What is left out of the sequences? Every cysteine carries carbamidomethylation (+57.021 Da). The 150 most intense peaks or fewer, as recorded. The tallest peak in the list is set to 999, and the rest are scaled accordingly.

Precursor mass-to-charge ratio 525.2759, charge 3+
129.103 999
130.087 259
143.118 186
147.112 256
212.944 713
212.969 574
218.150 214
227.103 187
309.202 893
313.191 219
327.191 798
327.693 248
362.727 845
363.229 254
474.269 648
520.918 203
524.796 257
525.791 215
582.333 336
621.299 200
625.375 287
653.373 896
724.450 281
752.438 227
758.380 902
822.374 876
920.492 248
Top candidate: RKAPEAVSNM[+15.9949]GAQAK
Reliability: almost certain, 99%
Lower-ranked matches: nothing close
Molecular formula: C64H112N22O22S | Share of listed intensity explained: 60% | Cleavages seen: 7 of 14 | Protein: RRM domain-containing protein (DPMN_042834, A0A9D4HZ43) | Position in protein: 554-568 | Measured neutral mass: 1572.806 Da | Order taken from the database: R1-E5, S8-N9, G11-Q13
Peaks accounted for:
mz,ion
129.10,y1-H2O+
130.09,y1-NH3+
147.11,y1+
218.15,y2+
227.10,PE internal
327.19,b6++
327.69,b6++ isotope
474.27,y5+
582.33,b5+
621.30,y6+
625.38,a6+
653.37,b6+
752.44,b7+
758.38,y8-CH4SO+
822.37,y8+

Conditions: This one is from Dreissena polymorpha. The enzyme used for digestion was trypsin. These spectra were measured on Q Exactive.